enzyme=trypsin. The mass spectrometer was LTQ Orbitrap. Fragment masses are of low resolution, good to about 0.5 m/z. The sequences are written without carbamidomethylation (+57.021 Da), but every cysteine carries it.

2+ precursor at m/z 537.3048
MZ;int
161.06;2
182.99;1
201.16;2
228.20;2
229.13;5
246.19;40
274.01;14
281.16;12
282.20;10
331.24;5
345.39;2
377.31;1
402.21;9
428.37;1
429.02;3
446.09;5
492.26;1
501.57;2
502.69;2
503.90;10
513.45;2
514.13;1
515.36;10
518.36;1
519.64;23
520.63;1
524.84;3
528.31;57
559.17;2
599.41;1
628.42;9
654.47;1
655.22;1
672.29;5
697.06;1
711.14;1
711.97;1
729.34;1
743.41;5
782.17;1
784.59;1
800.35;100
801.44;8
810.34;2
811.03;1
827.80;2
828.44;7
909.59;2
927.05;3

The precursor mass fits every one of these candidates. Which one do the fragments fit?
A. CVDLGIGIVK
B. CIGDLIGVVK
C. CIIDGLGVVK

B
Looking at matched b and y ions, we get 3 for A, 15 for B and 12 for C.

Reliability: 99%
Matched peaks: 800.35 -> y(8); 528.31 -> parent-H2O++; 246.19 -> y(2); 274.01 -> b(2); 515.36 -> y(5); 628.42 -> y(6); 402.21 -> y(4); 801.44 -> y(8) isotope; 828.44 -> b(8); 229.13 -> y(2)-NH3; 672.29 -> b(6); 446.09 -> b(4); 331.24 -> b(3); 743.41 -> y(7); 559.17 -> b(5); 810.34 -> b(8)-H2O; 909.59 -> b(9)-H2O